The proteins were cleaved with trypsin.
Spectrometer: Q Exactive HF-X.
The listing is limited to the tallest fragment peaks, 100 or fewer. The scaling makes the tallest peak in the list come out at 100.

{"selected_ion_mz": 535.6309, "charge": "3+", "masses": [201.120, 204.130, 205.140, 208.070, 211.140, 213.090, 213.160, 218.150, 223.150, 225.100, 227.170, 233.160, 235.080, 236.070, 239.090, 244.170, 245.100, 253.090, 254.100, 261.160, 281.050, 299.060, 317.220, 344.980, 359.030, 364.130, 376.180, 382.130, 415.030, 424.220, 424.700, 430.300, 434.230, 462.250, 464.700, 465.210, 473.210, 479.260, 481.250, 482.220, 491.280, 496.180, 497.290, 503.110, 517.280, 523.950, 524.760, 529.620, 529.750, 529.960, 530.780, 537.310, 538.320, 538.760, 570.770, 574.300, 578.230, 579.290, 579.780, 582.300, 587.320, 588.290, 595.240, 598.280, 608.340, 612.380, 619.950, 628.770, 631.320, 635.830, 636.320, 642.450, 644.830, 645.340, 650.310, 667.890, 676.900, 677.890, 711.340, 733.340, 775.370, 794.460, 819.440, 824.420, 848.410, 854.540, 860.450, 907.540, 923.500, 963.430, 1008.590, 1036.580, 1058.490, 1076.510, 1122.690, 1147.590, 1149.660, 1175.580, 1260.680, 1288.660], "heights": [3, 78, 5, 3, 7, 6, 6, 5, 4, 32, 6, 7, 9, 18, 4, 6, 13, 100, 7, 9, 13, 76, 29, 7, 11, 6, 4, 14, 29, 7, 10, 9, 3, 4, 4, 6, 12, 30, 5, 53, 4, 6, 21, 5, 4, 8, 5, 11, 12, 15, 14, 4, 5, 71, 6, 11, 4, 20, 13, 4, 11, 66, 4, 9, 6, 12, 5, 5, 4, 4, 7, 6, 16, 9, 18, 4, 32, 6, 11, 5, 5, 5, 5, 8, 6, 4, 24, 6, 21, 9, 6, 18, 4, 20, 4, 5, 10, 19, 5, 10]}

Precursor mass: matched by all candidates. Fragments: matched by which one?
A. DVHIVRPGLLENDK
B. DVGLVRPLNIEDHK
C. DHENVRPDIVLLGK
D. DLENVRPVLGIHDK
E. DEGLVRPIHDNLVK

Pick C, DHENVRPDIVLLGK. Matched fragment ions of the b and y series: 1 for A, 0 for B, 21 for C, 4 for D and 0 for E.

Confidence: 0.99
Fragment matches:
213.160  internal IV
225.100  a(2)+
235.080  b(2)-H2O+
253.090  b(2)+
317.220  y(3)+
364.130  b(3)-H2O+
376.180  b(6)++
382.130  b(3)+
424.700  b(7)++
430.300  y(4)+
473.210  b(8)-H2O++
482.220  b(8)++
496.180  b(4)+
497.290  y(13)+++
529.620  precursor-H2O+++
529.750  b(9)-H2O++
529.960  precursor-NH3+++
538.320  internal PDIVL
538.760  b(9)++
578.230  b(5)-NH3+
579.290  b(10)-H2O++
579.780  b(10)-NH3++
588.290  b(10)++
595.240  b(5)+
612.380  y(11)++
635.830  b(11)-H2O++
636.320  b(11)-NH3++
642.450  y(6)+
644.830  b(11)++
667.890  y(12)-H2O++
676.900  y(12)++
733.340  b(6)-H2O+
848.410  b(7)+
854.540  y(8)+
963.430  b(8)+
1058.490  b(9)-H2O+
1076.510  b(9)+
1147.590  a(10)+
1175.580  b(10)+
1288.660  b(11)+